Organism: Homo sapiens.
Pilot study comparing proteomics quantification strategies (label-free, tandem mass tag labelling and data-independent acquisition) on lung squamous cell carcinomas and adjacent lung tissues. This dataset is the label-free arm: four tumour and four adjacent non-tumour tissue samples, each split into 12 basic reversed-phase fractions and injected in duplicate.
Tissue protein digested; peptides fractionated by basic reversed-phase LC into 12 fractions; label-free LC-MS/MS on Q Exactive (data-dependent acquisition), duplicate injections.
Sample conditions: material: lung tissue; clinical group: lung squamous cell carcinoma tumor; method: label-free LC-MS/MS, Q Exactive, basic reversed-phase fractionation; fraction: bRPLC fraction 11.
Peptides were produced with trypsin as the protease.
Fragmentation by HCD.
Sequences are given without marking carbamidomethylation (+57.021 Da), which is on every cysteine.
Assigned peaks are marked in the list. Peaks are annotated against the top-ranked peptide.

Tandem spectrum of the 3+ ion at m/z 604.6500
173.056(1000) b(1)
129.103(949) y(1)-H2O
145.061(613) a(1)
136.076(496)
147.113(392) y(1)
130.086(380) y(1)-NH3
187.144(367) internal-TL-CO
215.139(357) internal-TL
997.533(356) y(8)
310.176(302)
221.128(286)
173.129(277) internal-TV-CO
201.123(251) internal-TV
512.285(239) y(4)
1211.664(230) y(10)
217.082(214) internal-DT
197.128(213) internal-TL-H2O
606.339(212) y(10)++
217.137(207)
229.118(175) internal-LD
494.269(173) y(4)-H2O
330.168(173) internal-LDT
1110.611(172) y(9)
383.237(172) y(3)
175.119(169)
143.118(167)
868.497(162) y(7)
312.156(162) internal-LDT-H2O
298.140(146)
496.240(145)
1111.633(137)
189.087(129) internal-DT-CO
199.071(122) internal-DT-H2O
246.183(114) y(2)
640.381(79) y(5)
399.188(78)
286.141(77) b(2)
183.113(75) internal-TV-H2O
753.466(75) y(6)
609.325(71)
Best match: [+43.0058]-ELDTVTLEDIKEHVK [near certain, 99%]
Chemical formula: C78H130N20O29 | Monoisotopic mass: 1810.9313 Da | Precursor error: -1.7 ppm | Backbone bonds with an ion: 12 of 14 | Protein match: 26S proteasome non-ATPase regulatory subunit 3 (PSMD3, O43242) | Residues: 66-80 | Protein's organism: Homo sapiens | Precursor neutral mass: 1810.928 Da